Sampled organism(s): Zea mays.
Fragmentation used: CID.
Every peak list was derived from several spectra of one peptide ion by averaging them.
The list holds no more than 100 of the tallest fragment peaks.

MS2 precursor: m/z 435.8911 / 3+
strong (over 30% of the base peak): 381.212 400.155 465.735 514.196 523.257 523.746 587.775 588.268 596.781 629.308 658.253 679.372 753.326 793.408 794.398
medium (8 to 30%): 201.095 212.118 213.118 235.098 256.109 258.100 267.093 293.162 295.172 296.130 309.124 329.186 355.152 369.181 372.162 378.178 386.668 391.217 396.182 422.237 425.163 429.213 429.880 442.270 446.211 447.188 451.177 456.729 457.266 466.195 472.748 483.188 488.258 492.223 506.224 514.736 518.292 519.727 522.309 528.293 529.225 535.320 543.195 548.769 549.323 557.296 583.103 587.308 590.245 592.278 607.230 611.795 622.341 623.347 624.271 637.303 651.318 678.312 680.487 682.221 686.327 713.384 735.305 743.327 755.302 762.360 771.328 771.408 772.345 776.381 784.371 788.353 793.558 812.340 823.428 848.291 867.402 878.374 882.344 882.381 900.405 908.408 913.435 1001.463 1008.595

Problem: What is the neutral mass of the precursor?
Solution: In daltons, 1304.651, from (m/z − 1.00728) × 3.

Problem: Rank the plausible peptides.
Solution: IFDHNGSLQFK, probability 0.99

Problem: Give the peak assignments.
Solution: internal-HNG (309.124), internal-FDH (400.155), y3 (422.237), precursor-H2O+++ (429.880), y8-H2O++ (456.729), y8++ (465.735), internal-FDHN (514.196), y9-NH3++ (514.736), y4-NH3 (518.292), y9++ (523.257), y4 (535.320), y10-H2O++ (587.775), y10-NH3++ (588.268), y10++ (596.781), y5 (622.341), y6 (679.372), a7 (743.327), b7-H2O (753.326), b7 (771.328), y7-NH3 (776.381), y7 (793.408), y7 iso1 (794.398), b8-NH3 (867.402), y8-NH3 (913.435)

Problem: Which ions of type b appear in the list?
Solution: b7.